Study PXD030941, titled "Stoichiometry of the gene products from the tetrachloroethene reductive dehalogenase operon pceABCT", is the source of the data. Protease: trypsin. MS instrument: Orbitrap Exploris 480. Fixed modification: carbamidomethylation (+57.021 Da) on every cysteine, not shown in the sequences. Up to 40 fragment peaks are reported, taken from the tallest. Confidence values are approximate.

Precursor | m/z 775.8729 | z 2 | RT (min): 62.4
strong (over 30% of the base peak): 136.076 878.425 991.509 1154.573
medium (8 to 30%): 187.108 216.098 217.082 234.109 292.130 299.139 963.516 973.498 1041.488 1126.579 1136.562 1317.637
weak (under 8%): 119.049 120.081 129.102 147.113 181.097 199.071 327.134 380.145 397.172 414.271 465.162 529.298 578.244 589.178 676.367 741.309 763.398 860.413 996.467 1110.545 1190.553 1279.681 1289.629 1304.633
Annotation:
234.109  y(2)
397.172  y(3)
414.271  b(4)
529.298  b(5)
676.367  b(6)
763.398  b(7)
878.425  b(8)
991.509  b(9)
1154.573  b(10)
1317.637  b(11)
216.098  y(2)-H2O
217.082  y(2)-NH3
380.145  y(3)-NH3
860.413  b(8)-H2O
973.498  b(9)-H2O
1136.562  b(10)-H2O
963.516  a(9)
1126.579  a(10)
292.130  int YQ
299.139  int YY-CO
327.134  int YY
465.162  int DFSD
120.081  imm. F
136.076  imm. Y
Peptide matches: {"KATIDFSDIYYQS": "99%"}
Mods: none
Error: +0.8 ppm
Matched intensity: 84%
Bond coverage: 8 of 12
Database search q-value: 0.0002
Stretches of unproven order: K1-I4, Q12-S13